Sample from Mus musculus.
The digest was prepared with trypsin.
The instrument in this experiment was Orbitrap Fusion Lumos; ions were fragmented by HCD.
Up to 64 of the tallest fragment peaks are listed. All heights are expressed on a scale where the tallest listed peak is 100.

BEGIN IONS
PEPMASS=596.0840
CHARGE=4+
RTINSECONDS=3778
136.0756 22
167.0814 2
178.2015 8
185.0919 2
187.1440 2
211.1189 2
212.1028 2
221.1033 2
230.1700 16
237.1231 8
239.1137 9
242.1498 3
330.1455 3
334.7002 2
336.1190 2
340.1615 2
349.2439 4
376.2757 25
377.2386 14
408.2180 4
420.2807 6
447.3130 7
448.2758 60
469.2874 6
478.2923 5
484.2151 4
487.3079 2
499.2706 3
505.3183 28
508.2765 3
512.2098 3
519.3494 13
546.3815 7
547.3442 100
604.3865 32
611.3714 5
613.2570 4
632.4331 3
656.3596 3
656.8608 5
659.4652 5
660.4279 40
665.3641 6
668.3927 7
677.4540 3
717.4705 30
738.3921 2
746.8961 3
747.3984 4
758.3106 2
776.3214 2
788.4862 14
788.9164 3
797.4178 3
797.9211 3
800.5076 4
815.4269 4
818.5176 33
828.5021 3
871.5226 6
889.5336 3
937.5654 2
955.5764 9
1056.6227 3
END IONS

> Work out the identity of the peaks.
b(3) 547.3442
b(2) 448.2758
b(4) 660.4279
y(5) 818.5176
y(3) 604.3865
y(4) 717.4705
y(2) 505.3183
y(1) 376.2757
Y immonium 136.0756
whole tag 230.1700
b(5) 788.4862
b(1) 377.2386
a(3) 519.3494
y(6) 955.5764
TH internal 239.1137
y(6)-H2O 2+ 469.2874
b(6)-H2O 871.5226
a(2) 420.2807
y(10) 2+ 665.3641
y(6) 2+ 478.2923
y(11) 2+ isotope 747.3984
y(5)-H2O 800.5076
a(1) 349.2439
y(12) 2+ isotope 797.9211
LQ internal 242.1498
b(6) 889.5336
y(12) 2+ 797.4178
y(11) 2+ 746.8961
y(7) 1056.6227
a(4) 632.4331
y(10)-H2O 2+ 656.3596
y(2)-H2O 487.3079
TTH internal 340.1615
y(6)-H2O 937.5654
YGD internal 336.1190
TH-H2O internal 221.1033
TH-CO internal 211.1189

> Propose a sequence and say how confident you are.
[TMT6plex]-FAVLQTYGDTTHTLVEK[TMT6plex]
Posterior probability: 99%
Also possible: none